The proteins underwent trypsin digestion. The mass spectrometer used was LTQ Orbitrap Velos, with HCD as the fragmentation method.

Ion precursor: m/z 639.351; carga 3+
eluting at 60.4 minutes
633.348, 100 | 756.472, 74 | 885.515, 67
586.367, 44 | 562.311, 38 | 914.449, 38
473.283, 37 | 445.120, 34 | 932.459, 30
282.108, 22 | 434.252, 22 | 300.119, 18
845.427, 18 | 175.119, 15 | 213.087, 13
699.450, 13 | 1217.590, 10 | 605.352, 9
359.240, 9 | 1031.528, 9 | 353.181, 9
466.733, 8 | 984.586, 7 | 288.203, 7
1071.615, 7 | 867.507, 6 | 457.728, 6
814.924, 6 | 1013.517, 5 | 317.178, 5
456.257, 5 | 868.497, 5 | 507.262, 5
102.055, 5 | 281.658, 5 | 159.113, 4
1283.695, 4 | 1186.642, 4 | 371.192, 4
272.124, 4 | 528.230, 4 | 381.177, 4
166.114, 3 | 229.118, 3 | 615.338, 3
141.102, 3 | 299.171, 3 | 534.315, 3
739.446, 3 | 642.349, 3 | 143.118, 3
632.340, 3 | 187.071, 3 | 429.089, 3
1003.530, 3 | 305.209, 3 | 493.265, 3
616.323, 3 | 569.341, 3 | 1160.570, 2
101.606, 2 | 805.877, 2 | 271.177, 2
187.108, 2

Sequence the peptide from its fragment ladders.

The precursor m/z of 639.351 at charge 3+ translates to a neutral mass of 1915.031 Da.

y ladder as read from the C-terminus, with water plus a proton (19.018) as the base:
y1 175.119: +156.101 = R
y2 288.203: +113.084 = L/I
y3 359.240: +71.037 = A
y4 473.283: +114.043 = N
y5 586.367: +113.084 = L/I
y6 699.450: +113.083 = L/I
y7 756.472: +57.022 = G
y8 885.515: +129.043 = E
y9 984.586: +99.071 = V
y10 1071.615: +87.029 = S
y11 1186.642: +115.027 = D
y12 1283.695: +97.053 = P
Difference between MH+ and the last y ion: 632.34 = a stretch that the mass alone does not identify

Take a proton (1.007) as the start and read the b series from the N-terminus:
b1 434.252: +433.245 = E with the terminal +304.21
b2 562.311: +128.059 = Q
b3 633.348: +71.037 = A
b5 845.427: +212.079 = a gap consistent with D + P
b6 932.459: +87.032 = S
b7 1031.528: +99.069 = V
b8 1160.570: +129.042 = E
b9 1217.590: +57.020 = G

Sequence matched: [iTRAQ8plex]-EQAPDSVEGLLNALR (theoretical mass 1915.032 Da). These steps cannot tell L from I.

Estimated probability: 99%
Fragment assignments: Imm-E at 102.055 | SV-CO internal at 159.113 | y1+ at 175.119 | EG internal at 187.071 | SV internal at 187.108 | PD internal at 213.087 | VE internal at 229.118 | y2-NH3+ at 271.177 | PDS-H2O internal at 282.108 | y2+ at 288.203 | LNA internal at 299.171 | PDS internal at 300.119 | tag ion at 305.209 | y3+ at 359.240 | b1+ at 434.252 | y4-NH3+ at 456.257 | y4+ at 473.283 | PDSVE internal at 528.230 | a2+ at 534.315 | b2+ at 562.311 | y5-NH3+ at 569.341 | y5+ at 586.367 | a3+ at 605.352 | b3-H2O+ at 615.338 | b3-NH3+ at 616.323 | b3+ at 633.348 | y12++ at 642.349 | y6+ at 699.450 | y7-NH3+ at 739.446 | y7+ at 756.472 | b5+ at 845.427 | y8-H2O+ at 867.507 | y8-H2O+ 13C at 868.497 | y8+ at 885.515 | b6-H2O+ at 914.449 | b6+ at 932.459 | y9+ at 984.586 | a7+ at 1003.530 | b7-H2O+ at 1013.517 | b7+ at 1031.528 | y10+ at 1071.615 | b8+ at 1160.570 | y11+ at 1186.642 | b9+ at 1217.590 | y12+ at 1283.695